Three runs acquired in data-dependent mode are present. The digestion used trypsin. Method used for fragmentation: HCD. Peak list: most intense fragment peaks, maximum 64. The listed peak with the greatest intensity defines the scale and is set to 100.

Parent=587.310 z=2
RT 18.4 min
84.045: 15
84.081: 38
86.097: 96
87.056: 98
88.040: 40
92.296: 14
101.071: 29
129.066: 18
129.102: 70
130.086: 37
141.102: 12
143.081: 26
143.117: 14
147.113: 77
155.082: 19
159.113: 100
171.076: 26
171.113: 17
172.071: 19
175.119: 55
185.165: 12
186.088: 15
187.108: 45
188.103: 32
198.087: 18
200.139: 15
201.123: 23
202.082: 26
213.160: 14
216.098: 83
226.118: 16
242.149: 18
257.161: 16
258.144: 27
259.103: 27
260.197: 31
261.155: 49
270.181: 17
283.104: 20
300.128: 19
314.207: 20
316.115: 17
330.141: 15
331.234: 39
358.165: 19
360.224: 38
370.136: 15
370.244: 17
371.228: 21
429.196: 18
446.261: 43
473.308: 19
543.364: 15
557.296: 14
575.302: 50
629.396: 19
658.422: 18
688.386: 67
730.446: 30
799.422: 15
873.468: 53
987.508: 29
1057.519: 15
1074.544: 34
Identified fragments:
y1	147.113
y2	260.197
y3	331.234
y4	446.261
y5	575.302
y6	688.386
y8	873.468
y9	987.508
y10	1074.544
b2	187.108
y1-18	129.102
y1-17	130.086
y3-17	314.207
y5-18	557.296
y7-17	799.422
y10-17	1057.519
a2	159.113
internal SNG	259.103
internal NGQ	300.128
internal EDA	316.115
internal LEDA	429.196
Imm-E-18	84.045
Imm-K-17	84.081
Imm-L/I	86.097
Imm-N	87.056
Imm-D	88.040
Imm-Q	101.071
Rank 1: VSNGQLEDALK (0.99)
Modifications: none | Share of listed intensity explained: 57% | Backbone bonds with an ion: 9 of 10 | Observed mass: 1172.605 Da | Order not shown by the fragments: G4-Q5
Likely interfering peptide: NTNITGVIVNK/2 at m/z 586.84, with b2 216.098, y2 261.155, b3 330.141, y3 360.224, y4 473.308, y6 629.396, y7 730.446